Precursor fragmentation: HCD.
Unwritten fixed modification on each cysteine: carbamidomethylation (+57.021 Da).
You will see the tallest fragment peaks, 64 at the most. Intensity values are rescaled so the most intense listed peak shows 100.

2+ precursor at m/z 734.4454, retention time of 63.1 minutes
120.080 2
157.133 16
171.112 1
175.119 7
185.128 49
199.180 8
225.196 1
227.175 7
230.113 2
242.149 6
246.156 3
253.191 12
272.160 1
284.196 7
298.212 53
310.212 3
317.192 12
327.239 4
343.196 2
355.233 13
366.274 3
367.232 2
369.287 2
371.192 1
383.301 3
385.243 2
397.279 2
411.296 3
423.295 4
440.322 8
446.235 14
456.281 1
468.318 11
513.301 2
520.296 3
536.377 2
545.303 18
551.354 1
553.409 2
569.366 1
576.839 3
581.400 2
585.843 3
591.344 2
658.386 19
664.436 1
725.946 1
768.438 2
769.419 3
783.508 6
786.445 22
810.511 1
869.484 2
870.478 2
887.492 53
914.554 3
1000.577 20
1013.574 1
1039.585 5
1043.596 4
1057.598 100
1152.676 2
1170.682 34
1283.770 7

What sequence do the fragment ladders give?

For the precursor at m/z 734.4454 in charge state 2+, the neutral mass is 1466.876 Da.

y series, read from the C-terminus, beginning at water plus a proton (19.018):
y1 175.119: +156.101 = R
y2 246.156: +71.037 = A
y3 317.192: +71.036 = A
y4 446.235: +129.043 = E
y5 545.303: +99.068 = V
y6 658.386: +113.083 = L/I
y7 786.445: +128.059 = Q
y8 887.492: +101.047 = T
y9 1000.577: +113.085 = L/I
y10 1057.598: +57.021 = G
y11 1170.682: +113.084 = L/I
y12 1283.770: +113.088 = L/I
Subtract the last y ion from the whole peptide (MH+): 184.11 = a gap consistent with A + L/I

The b series is read from the N-terminus and starts from a proton (1.007):
b2 185.128: +184.121 = a gap consistent with A + L/I
b3 298.212: +113.084 = L/I
b4 411.296: +113.084 = L/I
b5 468.318: +57.022 = G
b6 581.400: +113.082 = L/I
b8 810.511: +229.111 = a gap consistent with Q + T

Result: [184.121 Da]LLGLTQLVEAAR, incomplete where a mass is shown. L is written for L/I.

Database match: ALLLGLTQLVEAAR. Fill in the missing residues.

The gap of 184.121 is AL, calculated 184.121.
The peptide's calculated mass is 1466.882 Da.

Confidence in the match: 99%
Matched peaks:
ion	m/z
y10	1057.60
b3	298.21
y8	887.49
b2	185.13
y11	1170.68
y7	786.45
y9	1000.58
y6	658.39
y5	545.30
a2	157.13
y4	446.24
y3	317.19
b5	468.32
internal LL-CO	199.18
a5	440.32
internal LLG	284.20
y1	175.12
internal LL	227.18
y12	1283.77
internal QL	242.15
y10-H2O	1039.59
y7-NH3	769.42
y2	246.16
y11-H2O^2	576.84
y11^2	585.84
b4	411.30
y10-H2O^2	520.30
a4	383.30
b6	581.40
a6	553.41
internal TQ	230.11
internal LLLG	397.28
y7-H2O	768.44
internal LTQ	343.20
internal LGLT	385.24
y11-H2O	1152.68
y8-H2O	869.48
internal LG	171.11
b7-H2O	664.44
b8	810.51
internal GLT	272.16
internal LTQL	456.28
internal VEAA	371.19